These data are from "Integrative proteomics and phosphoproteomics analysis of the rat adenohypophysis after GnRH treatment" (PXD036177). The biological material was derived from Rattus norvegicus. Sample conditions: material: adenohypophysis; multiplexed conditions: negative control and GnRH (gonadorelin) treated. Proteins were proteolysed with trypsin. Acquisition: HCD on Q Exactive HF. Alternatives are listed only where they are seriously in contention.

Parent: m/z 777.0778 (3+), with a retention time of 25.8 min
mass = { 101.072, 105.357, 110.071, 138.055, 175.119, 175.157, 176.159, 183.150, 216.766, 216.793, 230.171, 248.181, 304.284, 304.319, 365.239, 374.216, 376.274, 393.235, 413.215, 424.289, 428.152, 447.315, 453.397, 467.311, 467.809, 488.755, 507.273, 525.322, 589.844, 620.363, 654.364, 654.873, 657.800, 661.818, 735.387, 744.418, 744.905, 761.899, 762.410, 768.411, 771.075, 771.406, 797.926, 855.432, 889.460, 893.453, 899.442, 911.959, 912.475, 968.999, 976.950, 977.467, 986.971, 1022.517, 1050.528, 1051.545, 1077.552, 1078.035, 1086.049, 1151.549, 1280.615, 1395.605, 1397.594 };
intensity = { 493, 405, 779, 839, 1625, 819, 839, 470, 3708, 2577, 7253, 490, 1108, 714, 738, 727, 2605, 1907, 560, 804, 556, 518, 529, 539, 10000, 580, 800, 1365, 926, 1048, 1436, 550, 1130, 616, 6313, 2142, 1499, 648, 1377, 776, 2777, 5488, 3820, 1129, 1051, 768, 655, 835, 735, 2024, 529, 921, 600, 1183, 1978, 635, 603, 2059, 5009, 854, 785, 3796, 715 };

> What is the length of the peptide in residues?
14 amino acid residues.

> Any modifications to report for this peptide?
Yes. Modification entry: a TMT 6/10/11-plex tag on the N-terminus, a TMT 6/10/11-plex tag on K13 and a TMT 6/10/11-plex tag on K14.

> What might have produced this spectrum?
(tmt)-YNLDASEEEDSNK(tmt)K(tmt)
Est. probability: 0.99
Runners-up: none

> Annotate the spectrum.
376.274: y_1 +K(tmt); 424.289: y_3^2+ +NK(tmt); 467.809: y_4^2+ +S; 525.322: y_5^2+ +D; 589.844: y_6^2+ +E; 654.364: y_7^2+ +E; 762.410: y_9^2+ +SE; 797.926: y_10^2+ +A; 855.432: y_11^2+ +D; 911.959: y_12^2+ +L; 968.999: y_13^2+ +N; 393.235: b_1 +(tmt)-Y; 507.273: b_2 +N; 620.363: b_3 +L; 735.387: b_4 +D; 893.453: b_6 +AS; 1022.517: b_7 +E; 1151.549: b_8 +E; 1395.605: b_10 +ED; 977.467: b_13^2+ +SNK(tmt); 365.239: a_1; 771.075: prec-18^3+; 771.406: prec-17^3+; 230.171: cleaved tag

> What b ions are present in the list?
b1, b2, b3, b4, b6, b7, b8, b10 and b13.

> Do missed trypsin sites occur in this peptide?
Cleavage was missed after K13, for a total of 1.